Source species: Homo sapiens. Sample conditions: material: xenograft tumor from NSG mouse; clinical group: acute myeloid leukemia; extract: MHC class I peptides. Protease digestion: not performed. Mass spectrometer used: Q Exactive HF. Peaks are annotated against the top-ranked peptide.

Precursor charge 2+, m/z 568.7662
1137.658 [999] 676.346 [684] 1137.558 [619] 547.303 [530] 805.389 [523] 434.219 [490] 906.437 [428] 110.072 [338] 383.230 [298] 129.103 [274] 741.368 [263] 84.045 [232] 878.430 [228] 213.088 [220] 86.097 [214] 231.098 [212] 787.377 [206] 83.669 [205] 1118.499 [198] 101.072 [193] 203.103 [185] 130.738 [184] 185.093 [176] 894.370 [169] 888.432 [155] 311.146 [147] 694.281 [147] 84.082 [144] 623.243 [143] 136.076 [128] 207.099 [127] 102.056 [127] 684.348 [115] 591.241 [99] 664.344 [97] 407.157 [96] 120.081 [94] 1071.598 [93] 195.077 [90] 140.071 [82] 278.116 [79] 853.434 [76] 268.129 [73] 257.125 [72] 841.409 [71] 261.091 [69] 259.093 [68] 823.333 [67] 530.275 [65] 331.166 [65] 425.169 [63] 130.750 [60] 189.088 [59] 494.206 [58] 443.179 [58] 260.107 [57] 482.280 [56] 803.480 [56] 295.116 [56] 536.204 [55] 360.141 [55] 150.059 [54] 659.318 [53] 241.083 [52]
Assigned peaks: y(1) +M at 150.059; y(2) +Q at 278.116; y(3) +R at 434.219; y(4) +I at 547.303; y(5) +E at 676.346; y(6) +E at 805.389; y(7) +T at 906.437; b(2) +ET at 231.098; y(2)-H2O at 260.107; y(2)-NH3 at 261.091; y(4)-NH3 at 530.275; y(5)-NH3 at 659.318; y(6)-H2O at 787.377; y(7)-H2O at 888.432; b(2)-H2O at 213.088; b(4)-H2O at 443.179; b(7)-H2O at 841.409; a(1) at 102.056; a(2) at 203.103; internal-TEE at 360.141; imm(E-H2O) at 84.045; imm(L/I) at 86.097; imm(Q) at 101.072
Candidate: ETTEEIRQM (confidence 99%)
Mods: none | Chemical formula: C45H77N13O19S | Precursor mass error: -0.1 ppm | Matched intensity: 43% | Bonds covered: 7 of 8 | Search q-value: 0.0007 | Observed mass: 1135.518 Da | Stretches of unproven order: E1-T2